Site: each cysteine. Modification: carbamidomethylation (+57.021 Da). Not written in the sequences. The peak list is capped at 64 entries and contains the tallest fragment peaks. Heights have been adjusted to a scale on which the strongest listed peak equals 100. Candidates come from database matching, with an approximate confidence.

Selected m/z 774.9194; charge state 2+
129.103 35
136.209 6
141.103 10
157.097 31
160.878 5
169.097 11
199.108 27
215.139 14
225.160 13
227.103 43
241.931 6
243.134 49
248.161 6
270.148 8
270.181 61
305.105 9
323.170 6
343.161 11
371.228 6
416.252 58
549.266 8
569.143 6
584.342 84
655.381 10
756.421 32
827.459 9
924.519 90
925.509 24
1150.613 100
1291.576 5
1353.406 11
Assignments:
1150.613 → y12
924.519 → y10
584.342 → y6
270.181 → b3
416.252 → y4
243.134 → int(LE)
227.103 → int(EP)
129.103 → a2
756.421 → y8
157.097 → b2
199.108 → int(EP-CO)
215.139 → int(LE-CO)
169.097 → int(PA)
141.103 → int(PA-CO)
655.381 → y7
827.459 → y9
248.161 → y2
Proposed sequence: GVLEPEPATAPAPATK - confident
Modified residues: none; Molecular formula: C69H113N17O23; Monoisotopic mass: 1547.8195 Da; Precursor error: +3.0 ppm; Matched intensity: 84%; Backbone bonds with an ion: 10 of 15; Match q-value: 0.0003; Protein match: Uncharacterized protein (SMACR_02490, A0A8S8ZI00); Protein's organism: Sordaria macrospora; Neutral mass: 1547.824 Da; Order not shown by the fragments: G1-V2, P5-E6, P11-A12, P13-A14, T15-K16

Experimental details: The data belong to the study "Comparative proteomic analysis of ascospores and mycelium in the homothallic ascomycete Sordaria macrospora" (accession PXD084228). Material from Sordaria macrospora was analysed. Sample conditions: genotype: wild type; medium: SWG medium. Digestion enzyme: trypsin. Spectra were acquired by HCD fragmentation; the instrument was Q Exactive HF.